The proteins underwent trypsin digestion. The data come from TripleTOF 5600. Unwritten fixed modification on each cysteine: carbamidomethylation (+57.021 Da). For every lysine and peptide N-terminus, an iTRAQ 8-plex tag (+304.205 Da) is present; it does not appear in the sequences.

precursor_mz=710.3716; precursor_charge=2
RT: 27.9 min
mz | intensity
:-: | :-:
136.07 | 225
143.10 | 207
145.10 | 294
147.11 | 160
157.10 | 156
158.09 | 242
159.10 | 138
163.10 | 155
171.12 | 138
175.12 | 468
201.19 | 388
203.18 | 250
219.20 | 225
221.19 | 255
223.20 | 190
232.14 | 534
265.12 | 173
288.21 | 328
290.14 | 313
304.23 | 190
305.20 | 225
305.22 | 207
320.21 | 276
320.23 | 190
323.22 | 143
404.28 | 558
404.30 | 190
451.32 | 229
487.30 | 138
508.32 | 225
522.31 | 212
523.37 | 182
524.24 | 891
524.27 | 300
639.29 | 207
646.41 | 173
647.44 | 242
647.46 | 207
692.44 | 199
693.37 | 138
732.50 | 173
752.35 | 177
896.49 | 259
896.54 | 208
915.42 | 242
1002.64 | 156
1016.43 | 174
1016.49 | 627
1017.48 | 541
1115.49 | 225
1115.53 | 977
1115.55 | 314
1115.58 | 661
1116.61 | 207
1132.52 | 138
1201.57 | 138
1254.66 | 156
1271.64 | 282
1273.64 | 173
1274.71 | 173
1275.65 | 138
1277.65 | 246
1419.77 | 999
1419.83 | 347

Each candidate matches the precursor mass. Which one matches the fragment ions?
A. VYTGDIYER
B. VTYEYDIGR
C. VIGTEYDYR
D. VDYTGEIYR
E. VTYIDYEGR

Answer E: VTYIDYEGR. Matched ions (b and y): 4 for A, 5 for B, 2 for C, 2 for D and 7 for E.

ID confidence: 99%
Peak identities: 524.24 y4, 404.28 b1, 232.14 y2, 175.12 y1, 896.49 b5, 158.09 y1-NH3, 915.42 y7, 136.07 imm. Y, 752.35 y6